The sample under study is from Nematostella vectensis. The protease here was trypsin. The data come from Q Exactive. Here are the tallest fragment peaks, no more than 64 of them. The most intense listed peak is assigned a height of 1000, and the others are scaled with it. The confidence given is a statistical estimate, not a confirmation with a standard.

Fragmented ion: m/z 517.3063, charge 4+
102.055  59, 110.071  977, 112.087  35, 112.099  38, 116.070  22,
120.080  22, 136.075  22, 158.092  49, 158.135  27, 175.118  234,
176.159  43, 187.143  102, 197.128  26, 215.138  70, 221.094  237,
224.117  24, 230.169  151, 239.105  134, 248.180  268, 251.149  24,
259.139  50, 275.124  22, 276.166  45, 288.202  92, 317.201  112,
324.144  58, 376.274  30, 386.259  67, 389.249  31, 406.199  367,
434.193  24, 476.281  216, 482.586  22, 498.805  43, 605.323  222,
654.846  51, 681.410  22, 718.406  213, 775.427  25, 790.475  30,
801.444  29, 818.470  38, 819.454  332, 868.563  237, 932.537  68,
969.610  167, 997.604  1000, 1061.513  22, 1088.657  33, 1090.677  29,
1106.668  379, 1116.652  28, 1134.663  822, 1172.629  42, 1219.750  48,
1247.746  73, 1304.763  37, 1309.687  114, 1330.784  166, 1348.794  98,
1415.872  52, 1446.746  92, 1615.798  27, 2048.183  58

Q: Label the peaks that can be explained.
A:
  102.055 immonium E
  110.071 immonium H
  112.087 immonium R-17
  158.092 y1-17
  175.118 y1
  187.143 int. LT-28
  197.128 int. LT-18
  215.138 int. LT
  230.169 tag ion
  251.149 int. HL
  259.139 y2-17
  276.166 y2
  317.201 b1
  386.259 a2
  389.249 y3
  476.281 y4
  605.323 y5
  681.410 int. PPK(+229.16)E
  718.406 y6
  801.444 y7-18
  818.470 y12-17^2
  819.454 y7
  868.563 b4
  932.537 y8
  969.610 a5
  997.604 b5
  1106.668 a6
  1116.652 b6-18
  1134.663 b6
  1219.750 a7
  1247.746 b7
  1330.784 b8-18
  1348.794 b8

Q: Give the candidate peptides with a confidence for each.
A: (+229.16)-SPPK(+229.16)EHLTLESLTR
Assignment confidence: 0.99